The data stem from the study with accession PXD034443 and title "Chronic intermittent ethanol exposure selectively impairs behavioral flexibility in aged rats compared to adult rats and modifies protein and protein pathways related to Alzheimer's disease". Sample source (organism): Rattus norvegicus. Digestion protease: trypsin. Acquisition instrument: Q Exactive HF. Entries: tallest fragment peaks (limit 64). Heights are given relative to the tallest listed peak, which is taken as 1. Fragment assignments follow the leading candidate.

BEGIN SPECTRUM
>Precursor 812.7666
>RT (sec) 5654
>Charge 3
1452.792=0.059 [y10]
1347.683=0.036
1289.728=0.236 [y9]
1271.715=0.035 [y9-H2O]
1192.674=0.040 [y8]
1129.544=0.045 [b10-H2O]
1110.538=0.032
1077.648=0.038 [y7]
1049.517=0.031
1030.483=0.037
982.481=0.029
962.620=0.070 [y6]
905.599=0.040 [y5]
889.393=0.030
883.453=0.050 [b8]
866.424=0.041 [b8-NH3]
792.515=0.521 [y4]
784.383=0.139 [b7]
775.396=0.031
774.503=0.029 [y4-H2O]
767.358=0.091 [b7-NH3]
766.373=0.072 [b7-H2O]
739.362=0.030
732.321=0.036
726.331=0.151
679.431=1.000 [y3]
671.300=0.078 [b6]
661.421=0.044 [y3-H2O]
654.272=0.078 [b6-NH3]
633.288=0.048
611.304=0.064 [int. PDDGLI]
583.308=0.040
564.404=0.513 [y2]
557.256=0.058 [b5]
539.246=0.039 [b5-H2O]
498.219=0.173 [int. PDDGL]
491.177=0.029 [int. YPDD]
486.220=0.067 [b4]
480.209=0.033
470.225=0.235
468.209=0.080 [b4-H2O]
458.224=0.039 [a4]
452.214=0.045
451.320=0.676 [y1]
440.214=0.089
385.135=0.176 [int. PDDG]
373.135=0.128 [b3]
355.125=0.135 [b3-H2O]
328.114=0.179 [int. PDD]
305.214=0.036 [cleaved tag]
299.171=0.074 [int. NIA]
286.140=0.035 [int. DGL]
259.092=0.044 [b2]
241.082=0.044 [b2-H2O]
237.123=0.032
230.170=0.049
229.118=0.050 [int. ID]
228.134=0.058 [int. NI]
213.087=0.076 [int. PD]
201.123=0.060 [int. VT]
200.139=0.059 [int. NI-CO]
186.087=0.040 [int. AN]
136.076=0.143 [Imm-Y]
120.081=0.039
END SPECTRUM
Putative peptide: EENIANIVTYPDDGLIDLK(+304.21), probability 0.99
Explained intensity: 85% | Order not fixed by the main ion series: none